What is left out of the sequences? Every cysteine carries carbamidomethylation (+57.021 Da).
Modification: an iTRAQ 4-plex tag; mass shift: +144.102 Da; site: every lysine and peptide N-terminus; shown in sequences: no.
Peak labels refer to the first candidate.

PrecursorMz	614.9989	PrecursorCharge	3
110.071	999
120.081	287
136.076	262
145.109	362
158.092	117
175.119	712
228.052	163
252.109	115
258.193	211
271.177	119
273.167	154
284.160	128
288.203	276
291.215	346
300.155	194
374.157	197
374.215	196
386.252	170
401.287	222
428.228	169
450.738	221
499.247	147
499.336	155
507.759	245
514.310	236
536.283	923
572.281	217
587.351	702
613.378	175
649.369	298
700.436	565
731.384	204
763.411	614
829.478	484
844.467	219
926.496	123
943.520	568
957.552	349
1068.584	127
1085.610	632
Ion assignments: y1 +R = 175.12 | y2 +I = 288.20 | y3 +L = 401.29 | y5 +GE = 587.35 | y6 +I = 700.44 | y7 +E = 829.48 | y8 +N = 943.52 | b1 +L = 258.19 | b3 +YD = 536.28 | b4 +L = 649.37 | b5 +N = 763.41 | b6++ +H = 450.74 | b7++ +N = 507.76 | b8++ +E = 572.28 | y1-NH3 = 158.09 | y2-NH3 = 271.18 | y8-NH3 = 926.50 | b7-NH3++ = 499.25 | int(NH) = 252.11 | int(EIG) = 300.16 | H immonium = 110.07 | Y immonium = 136.08 | cleaved tag = 145.11
Best hit: LYDLNHNEIGELIR (prob. 99%)
Chemical formula: C79[13C]3H131N22[15N]O25 | Monoisotopic mass: 1841.9757 Da | Backbone bonds with an ion: 11 of 13 | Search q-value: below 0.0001 | Protein match: U5 small nuclear ribonucleoprotein 200 kDa helicase (Snrnp200, Q6P4T2) | Taxon: Mus musculus | Precursor neutral mass: 1841.975 Da | Order taken from the database: Y2-D3, G10-E11

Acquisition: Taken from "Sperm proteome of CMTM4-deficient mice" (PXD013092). The sample analysed here came from Mus musculus. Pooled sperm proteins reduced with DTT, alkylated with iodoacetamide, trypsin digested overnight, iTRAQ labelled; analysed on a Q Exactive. Recorded for this sample: material: sperm; itraq mix: Cmtm4 knockout and wild type. For digestion, trypsin was used. Recorded on Q Exactive.